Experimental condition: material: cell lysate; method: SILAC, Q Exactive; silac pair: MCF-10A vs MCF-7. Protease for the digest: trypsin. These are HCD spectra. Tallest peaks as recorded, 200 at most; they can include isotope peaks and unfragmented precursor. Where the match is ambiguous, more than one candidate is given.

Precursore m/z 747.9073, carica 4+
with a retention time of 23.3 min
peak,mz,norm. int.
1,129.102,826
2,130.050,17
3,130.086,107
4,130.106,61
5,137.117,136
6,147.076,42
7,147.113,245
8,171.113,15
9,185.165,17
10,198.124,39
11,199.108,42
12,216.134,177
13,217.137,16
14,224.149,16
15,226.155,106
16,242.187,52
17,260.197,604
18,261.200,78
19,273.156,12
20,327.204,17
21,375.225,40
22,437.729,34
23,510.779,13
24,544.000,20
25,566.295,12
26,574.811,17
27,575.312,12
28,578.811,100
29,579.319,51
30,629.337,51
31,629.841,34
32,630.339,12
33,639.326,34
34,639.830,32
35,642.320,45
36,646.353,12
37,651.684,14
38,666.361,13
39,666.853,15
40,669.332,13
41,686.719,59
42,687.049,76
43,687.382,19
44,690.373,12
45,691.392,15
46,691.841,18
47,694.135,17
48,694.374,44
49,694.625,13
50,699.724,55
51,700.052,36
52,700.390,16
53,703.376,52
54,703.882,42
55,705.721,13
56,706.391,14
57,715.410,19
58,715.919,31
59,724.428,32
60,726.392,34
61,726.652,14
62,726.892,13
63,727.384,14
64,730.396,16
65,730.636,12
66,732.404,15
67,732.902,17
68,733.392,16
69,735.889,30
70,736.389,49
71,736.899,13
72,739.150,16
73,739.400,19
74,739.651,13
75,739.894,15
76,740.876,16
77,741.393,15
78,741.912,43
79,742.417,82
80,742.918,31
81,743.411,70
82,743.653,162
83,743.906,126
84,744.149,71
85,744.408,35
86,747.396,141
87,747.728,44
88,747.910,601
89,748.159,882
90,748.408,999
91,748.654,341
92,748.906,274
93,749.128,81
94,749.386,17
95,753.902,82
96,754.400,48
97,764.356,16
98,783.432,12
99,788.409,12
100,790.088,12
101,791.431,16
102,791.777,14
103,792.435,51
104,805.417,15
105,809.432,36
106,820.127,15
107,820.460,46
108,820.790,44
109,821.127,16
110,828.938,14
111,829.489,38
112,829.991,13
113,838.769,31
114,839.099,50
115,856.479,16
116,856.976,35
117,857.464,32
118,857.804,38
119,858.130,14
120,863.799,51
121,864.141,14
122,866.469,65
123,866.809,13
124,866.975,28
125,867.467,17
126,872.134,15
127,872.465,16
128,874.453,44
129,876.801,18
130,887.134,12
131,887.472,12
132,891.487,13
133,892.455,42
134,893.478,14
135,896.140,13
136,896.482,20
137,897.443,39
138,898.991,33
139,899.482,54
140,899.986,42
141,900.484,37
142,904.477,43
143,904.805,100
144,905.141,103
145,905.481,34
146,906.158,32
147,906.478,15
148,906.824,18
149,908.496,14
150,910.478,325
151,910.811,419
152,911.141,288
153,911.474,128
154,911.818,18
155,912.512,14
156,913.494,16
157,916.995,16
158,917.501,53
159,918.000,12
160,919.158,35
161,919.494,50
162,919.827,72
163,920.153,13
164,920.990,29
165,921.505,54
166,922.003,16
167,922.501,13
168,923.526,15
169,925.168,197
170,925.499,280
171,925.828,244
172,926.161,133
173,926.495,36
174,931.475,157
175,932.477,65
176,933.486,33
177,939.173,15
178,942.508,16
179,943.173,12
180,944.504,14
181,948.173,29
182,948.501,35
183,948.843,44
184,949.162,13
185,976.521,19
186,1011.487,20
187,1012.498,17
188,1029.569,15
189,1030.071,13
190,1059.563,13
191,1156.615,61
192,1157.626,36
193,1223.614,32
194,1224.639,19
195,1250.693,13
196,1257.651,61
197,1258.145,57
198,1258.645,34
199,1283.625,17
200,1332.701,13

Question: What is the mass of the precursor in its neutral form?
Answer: Neutral mass = 4 × (m/z − 1.00728) = 2987.600 Da.

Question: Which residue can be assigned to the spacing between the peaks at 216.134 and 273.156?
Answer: The residue mass of glycine (G) is 57.021, which matches the gap of 57.022.

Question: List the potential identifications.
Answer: {"SKGQESFKKQEKTPKTPKGPSSVEDIK": 0.99}

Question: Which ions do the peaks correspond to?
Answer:
  129.102 y1-H2O
  130.086 y1-NH3
  130.106 y1-H2O iso1
  147.113 y1
  198.124 b2-H2O
  199.108 b2-NH3
  216.134 b2
  217.137 b2 iso1
  226.155 internal-PK
  242.187 y2-H2O
  260.197 y2
  261.200 y2 iso1
  273.156 b3
  327.204 internal-KTP
  375.225 y3
  437.729 y8²⁺
  510.779 b9²⁺
  566.295 b10-NH3²⁺
  574.811 b10²⁺
  575.312 b10²⁺ iso1
  578.811 y11²⁺
  629.337 y12²⁺
  629.841 y12²⁺ iso1
  630.339 y12²⁺ iso2
  639.326 b11²⁺
  639.830 b11²⁺ iso1
  686.719 b18³⁺
  687.049 b18³⁺ iso1
  687.382 b18³⁺ iso2
  690.373 y6
  694.374 b12-H2O²⁺
  699.724 y19³⁺
  700.052 y19³⁺ iso1
  700.390 y19³⁺ iso2
  703.376 b12²⁺
  703.882 b12²⁺ iso1
  705.721 b19³⁺
  732.902 y14-H2O²⁺
  733.392 y14-NH3²⁺
  741.912 y14²⁺
  742.417 y20³⁺
  743.411 prec-H2O⁴⁺
  743.653 prec-NH3⁴⁺
  743.906 prec-NH3⁴⁺ iso1
  747.910 prec⁴⁺
  748.159 prec⁴⁺ iso1
  748.408 prec⁴⁺ iso2
  748.654 prec⁴⁺ iso3
  753.902 b13²⁺
  754.400 b13²⁺ iso1
  764.356 b7
  783.432 y15-H2O²⁺
  791.431 y21³⁺
  792.435 y15²⁺
  820.460 y22³⁺
  820.790 y22³⁺ iso1
  821.127 y22³⁺ iso2
  856.479 y16²⁺
  857.464 b15-H2O²⁺
  866.469 b15²⁺
  866.975 b15²⁺ iso1
  872.134 b24³⁺
  872.465 b24³⁺ iso1
  874.453 y8
  892.455 b8
  906.158 y24³⁺
  908.496 b16-NH3²⁺
  910.478 b25³⁺
  910.811 b25³⁺ iso1
  911.141 b25³⁺ iso2
  911.474 b25³⁺ iso3
  916.995 b16²⁺
  920.990 y17²⁺
  925.168 y25³⁺
  925.499 y25³⁺ iso1
  925.828 y25³⁺ iso2
  926.161 y25³⁺ iso3
  931.475 y9
  932.477 y9 iso1
  933.486 y9 iso2
  948.173 b26³⁺
  948.501 b26³⁺ iso1
  948.843 b26³⁺ iso2
  976.521 y18-NH3²⁺
  1029.569 b18²⁺
  1030.071 b18²⁺ iso1
  1059.563 y10
  1156.615 y11
  1157.626 y11 iso1
  1257.651 y12
  1258.645 y12 iso1

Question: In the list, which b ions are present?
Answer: b2, b3, b7, b8, b9, b10, b11, b12, b13, b15, b16, b18, b19, b24, b25 and b26.

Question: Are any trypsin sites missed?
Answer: 6 missed, following K2, K8, K9, K12, K15 and K18.